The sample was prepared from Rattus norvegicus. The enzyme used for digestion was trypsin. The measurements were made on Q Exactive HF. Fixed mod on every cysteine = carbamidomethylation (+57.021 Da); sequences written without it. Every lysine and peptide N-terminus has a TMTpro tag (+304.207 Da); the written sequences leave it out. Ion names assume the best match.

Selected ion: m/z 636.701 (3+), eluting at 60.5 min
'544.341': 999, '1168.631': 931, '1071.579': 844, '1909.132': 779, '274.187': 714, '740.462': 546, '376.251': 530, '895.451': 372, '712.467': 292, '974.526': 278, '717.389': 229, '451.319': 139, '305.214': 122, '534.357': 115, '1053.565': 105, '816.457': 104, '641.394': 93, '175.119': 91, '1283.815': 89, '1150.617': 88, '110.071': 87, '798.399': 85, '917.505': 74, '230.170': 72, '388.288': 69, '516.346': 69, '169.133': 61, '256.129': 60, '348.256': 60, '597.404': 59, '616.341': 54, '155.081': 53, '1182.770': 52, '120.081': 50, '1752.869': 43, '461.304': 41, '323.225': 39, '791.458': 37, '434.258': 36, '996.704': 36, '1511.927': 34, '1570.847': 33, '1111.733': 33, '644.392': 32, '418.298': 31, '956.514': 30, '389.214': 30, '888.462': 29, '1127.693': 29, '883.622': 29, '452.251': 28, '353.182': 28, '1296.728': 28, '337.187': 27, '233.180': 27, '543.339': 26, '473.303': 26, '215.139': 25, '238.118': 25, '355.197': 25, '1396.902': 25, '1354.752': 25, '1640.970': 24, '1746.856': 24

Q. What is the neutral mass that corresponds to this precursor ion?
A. It is 1907.081 Da, since (m/z − 1.00728) × 3 gives that value.

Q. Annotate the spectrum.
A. [(175.119, "y1+"), (274.187, "y2+"), (389.214, "y3+"), (616.341, "y5+"), (717.389, "y6+"), (816.457, "y7+"), (917.505, "y8+"), (974.526, "y9+"), (1071.579, "y10+"), (1168.631, "y11+"), (376.251, "b1+"), (473.303, "b2+"), (544.341, "b3+"), (641.394, "b4+"), (740.462, "b5+"), (956.514, "y9-H2O+"), (1053.565, "y10-H2O+"), (1150.617, "y11-H2O+"), (348.256, "a1+"), (516.346, "a3+"), (712.467, "a5+"), (155.081, "internal PG"), (238.118, "internal PGT-H2O"), (256.129, "internal PGT"), (353.182, "internal PPGT"), (355.197, "internal PGTV"), (452.251, "internal PPGTV"), (305.214, "cleaved tag")]

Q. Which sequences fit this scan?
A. {"APAPVPPGTVTQVDVR": 0.99}

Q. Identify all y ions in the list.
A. y1, y2, y3, y5, y6, y7, y8, y9, y10 and y11.

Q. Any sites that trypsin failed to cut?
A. It has none.

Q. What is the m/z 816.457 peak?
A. The identity of the m/z 816.457 peak is y7+: the last 7 residues (VTQVDVR), charge 1+.